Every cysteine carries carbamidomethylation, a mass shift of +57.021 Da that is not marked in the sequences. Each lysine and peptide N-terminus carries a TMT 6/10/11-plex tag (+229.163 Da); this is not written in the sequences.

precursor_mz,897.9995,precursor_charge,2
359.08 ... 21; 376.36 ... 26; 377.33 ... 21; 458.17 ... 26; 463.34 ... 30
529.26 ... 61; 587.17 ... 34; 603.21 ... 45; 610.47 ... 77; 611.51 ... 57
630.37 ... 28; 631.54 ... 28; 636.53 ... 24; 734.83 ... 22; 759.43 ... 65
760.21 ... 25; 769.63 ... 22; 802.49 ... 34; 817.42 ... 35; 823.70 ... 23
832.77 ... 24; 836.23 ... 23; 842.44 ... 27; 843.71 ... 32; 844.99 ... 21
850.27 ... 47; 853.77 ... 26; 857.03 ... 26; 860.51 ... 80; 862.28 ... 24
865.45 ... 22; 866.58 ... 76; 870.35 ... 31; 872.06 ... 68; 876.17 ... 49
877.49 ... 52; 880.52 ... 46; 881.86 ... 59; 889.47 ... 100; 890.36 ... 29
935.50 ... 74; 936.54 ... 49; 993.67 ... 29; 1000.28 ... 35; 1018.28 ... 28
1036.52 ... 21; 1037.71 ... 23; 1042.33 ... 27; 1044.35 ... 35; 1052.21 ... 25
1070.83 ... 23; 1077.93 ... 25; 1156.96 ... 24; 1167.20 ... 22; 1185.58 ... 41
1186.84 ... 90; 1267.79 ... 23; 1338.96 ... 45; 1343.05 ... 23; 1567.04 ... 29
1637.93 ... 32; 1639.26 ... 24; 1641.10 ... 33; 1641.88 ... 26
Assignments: y(1) +K 376.36, y(2) +S 463.34, y(3) +F 610.47, y(6) +PID 935.50, y(7) +T 1036.52, b(1) +E 359.08, b(2) +V 458.17, b(3) +A 529.26, b(4) +T 630.37, b(5) +E 759.43, b(6) +T 860.51, b(9) +PID 1185.58, b(6)-H2O 842.44, precursor-H2O 2+ 889.47, y(6) isotope 936.54
Best match: EVATETPIDFSK (0.99)
Theoretical neutral mass: 1793.9817 Da
Precursor error: +1.5 ppm
Share of listed intensity explained: 31%
Backbone bonds with an ion: 9 of 11
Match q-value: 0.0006
Protein: Narbonolide/10-deoxymethynolide synthase PikA1 (PAPYR_8948, A0ABQ8U9J5)
Position in protein: 7352-7363
Measured neutral mass: 1793.984 Da
Termini: one end was not made by the enzyme
Order not shown by the fragments: P7-D9

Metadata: Species sampled: Paratrimastix pyriformis. Sample details: material: cells; tmt channels: differential centrifugation subcellular fractions (LOPIT). Protease for the digest: trypsin. Recorded with CID fragmentation (instrument: Orbitrap Fusion). Low-resolution MS/MS; allow 0.5 m/z on fragment masses.